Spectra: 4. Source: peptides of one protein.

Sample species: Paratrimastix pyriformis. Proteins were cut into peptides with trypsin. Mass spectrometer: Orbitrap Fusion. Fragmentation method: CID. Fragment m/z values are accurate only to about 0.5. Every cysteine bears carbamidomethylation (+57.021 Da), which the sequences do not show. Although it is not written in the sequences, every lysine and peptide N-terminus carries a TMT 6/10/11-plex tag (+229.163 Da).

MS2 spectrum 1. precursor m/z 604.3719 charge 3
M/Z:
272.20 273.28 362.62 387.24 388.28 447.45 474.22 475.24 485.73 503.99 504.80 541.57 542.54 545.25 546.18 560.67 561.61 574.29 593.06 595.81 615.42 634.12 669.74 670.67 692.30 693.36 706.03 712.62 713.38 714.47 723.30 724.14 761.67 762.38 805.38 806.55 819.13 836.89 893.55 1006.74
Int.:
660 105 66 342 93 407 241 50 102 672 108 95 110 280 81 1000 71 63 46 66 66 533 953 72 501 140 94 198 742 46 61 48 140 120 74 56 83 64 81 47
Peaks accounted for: y2 (272.20), y3 (387.24), y4 (474.22), y5 (545.25), y6 (692.30), y7 (805.38), b7 (893.55), b7^2 (447.45), b8 (1006.74), b8^2 (503.99), b9^2 (560.67), b10^2 (634.12), b11^2 (669.74), b12^2 (713.38), b14^2 (819.13), b13-H2O^2 (761.67), y3+i (388.28), y4+i (475.24), y5+i (546.18), y6+i (693.36)
Proposed peptide: LVPLAIGLLFASDPR
Certainty: near certain

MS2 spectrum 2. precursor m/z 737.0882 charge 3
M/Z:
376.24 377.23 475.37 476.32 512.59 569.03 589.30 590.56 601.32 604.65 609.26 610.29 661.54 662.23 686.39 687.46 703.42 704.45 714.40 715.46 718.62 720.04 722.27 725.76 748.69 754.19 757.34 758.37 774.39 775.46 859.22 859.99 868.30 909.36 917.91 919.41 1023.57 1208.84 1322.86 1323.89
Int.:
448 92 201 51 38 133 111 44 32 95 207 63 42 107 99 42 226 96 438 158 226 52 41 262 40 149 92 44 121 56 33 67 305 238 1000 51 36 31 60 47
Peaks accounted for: y1 (376.24), y2 (475.37), y3 (589.30), y4 (703.42), y5 (774.39), y12^2 (748.69), b3 (601.32), b4 (714.40), b7 (1023.57), b8^2 (569.03), b9^2 (604.65), b10 (1322.86), b10^2 (662.23), b11^2 (718.62), b12^2 (754.19), b14^2 (868.30), b15^2 (917.91), y5-NH3 (757.34), y4-NH3 or a4 (686.39), y1+i (377.23), y2+i (476.32), y4+i (704.45), b4+i (715.46), y5-NH3+i (758.37), y5+i (775.46), b10+i (1323.89)
Proposed peptide: LEELPPDLADLANNVK
Certainty: near certain

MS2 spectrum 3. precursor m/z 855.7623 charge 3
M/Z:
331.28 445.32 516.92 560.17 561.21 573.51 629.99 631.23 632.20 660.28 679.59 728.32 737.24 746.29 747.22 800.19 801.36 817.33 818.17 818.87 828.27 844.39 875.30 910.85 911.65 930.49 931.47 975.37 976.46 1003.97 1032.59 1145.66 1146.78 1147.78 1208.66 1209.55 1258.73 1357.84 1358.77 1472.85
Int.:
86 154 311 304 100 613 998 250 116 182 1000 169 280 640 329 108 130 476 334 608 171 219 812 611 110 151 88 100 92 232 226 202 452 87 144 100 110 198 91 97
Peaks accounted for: y3 (331.28), y4 (445.32), y5 (560.17), y7 (746.29), y8 (817.33), y9 (930.49), y11 (1208.66), b4 (660.28), b6 (828.27), b7 (975.37), b8 (1032.59), b9 (1145.66), b9^2 (573.51), b10 (1258.73), b10^2 (629.99), b11 (1357.84), b11^2 (679.59), b12 (1472.85), b12^2 (737.24), b13^2 (818.87), b14^2 (875.30), b15^2 (910.85), b17^2 (1003.97), b20^2 (1146.78), y7-H2O or b12-H2O^2 (728.32), y8-NH3 or a6 (800.19), y5+i (561.21), y7+i (747.22), y9+i (931.47), y11+i (1209.55), b11+i (1358.77)
Proposed peptide: DEADPAFGLLVDYLADADNGVR
Certainty: near certain

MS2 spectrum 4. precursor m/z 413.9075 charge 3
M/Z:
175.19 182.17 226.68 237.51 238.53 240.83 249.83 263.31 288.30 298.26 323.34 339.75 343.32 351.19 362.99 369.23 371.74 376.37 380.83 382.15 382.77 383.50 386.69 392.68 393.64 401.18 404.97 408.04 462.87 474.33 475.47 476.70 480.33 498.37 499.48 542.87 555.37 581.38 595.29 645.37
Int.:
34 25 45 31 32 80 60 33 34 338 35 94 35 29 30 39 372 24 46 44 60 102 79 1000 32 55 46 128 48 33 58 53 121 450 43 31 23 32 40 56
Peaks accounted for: y1 (175.19), y2 (288.30), y4 (498.37), y4^2 (249.83), y5 (645.37), y5^2 (323.34), y6^2 (380.83), b1 (343.32), b2 (480.33), b2^2 (240.83), b3 (595.29), b3^2 (298.26), b4^2 (371.74), prec-H2O^3 (408.04), y4+i (499.48)
Proposed peptide: LHDM(ox)PLIR
Certainty: near certain

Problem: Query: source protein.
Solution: 26S proteasome non-ATPase regulatory subunit 2 (PAPYR_8540, A0ABQ8UAF9).

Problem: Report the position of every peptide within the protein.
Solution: LHDMPLIR (68-75), LEELPPDLADLANNVK (100-115), DEADPAFGLLVDYLADADNGVR (251-272), LVPLAIGLLFASDPR (451-465).

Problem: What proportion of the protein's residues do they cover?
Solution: The sequence coverage is 61 of 916 residues, equal to 7%.